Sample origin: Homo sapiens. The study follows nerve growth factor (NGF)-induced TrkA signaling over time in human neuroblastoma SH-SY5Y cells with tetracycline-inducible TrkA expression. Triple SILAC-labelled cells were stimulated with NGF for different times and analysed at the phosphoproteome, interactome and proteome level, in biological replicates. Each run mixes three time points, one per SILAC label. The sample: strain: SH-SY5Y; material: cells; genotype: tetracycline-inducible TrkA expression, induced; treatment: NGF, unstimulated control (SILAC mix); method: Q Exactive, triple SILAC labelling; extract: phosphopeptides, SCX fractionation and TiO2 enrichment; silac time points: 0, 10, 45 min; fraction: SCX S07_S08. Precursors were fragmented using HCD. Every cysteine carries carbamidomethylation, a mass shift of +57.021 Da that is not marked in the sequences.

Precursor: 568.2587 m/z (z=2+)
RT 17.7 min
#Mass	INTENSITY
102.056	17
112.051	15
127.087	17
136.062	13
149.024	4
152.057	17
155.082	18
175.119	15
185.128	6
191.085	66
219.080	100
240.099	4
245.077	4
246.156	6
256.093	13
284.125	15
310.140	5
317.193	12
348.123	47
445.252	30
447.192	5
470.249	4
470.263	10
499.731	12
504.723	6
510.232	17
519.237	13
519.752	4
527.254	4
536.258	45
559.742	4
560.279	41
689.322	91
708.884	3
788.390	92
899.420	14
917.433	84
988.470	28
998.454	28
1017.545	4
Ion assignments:
175.119,y1+
246.156,y2+
317.193,y3+
445.252,y4+
560.279,y5+
689.322,y6+
788.390,y7+
917.433,y8+
988.470,y9+
219.080,b2+
348.123,b3+
447.192,b4+
899.420,y8-H2O+
155.082,b2-CH4SO+
284.125,b3-CH4SO+
191.085,a2+
536.258,parent-CH4SO++
559.742,parent-NH3++
245.077,int(ED)
102.056,imm. E
Proposed sequence: M(ox)AEVEDQAAR
Confidence: 99%
Mods: oxidation on M1
Monoisotopic mass: 1134.4975 Da
Mass error: +4.7 ppm
Share of listed intensity explained: 79%
Precursor neutral mass: 1134.503 Da